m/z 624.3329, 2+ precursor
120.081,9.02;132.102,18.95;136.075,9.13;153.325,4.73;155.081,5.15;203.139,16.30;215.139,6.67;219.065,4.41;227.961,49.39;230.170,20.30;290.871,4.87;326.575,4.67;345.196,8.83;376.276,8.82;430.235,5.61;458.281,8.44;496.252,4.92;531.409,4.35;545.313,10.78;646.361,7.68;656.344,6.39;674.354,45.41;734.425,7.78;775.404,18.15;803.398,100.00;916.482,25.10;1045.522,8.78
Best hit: [+229.1629]-DLSEELEAL
Est. probability: 99%
Runners-up: none close
Chemical formula: C51[13C]4H91N10[15N]O21 | Monoisotopic mass: 1246.6496 Da | Matched intensity: 69% | Bond coverage: 8 of 8 | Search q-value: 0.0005 | Termini: one end was not made by the enzyme | Residues the ladder does not order: none
Matched peaks: y1 132.102, y2 203.139, cleaved tag 230.170, b1 345.196, b2 458.281, b3 545.313, a4 646.361, b4-H2O 656.344, b4 674.354, a5 775.404, b5 803.398, b6 916.482, b7 1045.522

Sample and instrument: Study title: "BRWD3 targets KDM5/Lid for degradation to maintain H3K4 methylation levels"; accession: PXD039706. Material from Drosophila melanogaster was analysed. Digestion was done with trypsin. Instrument: Orbitrap Fusion (fragmentation by HCD).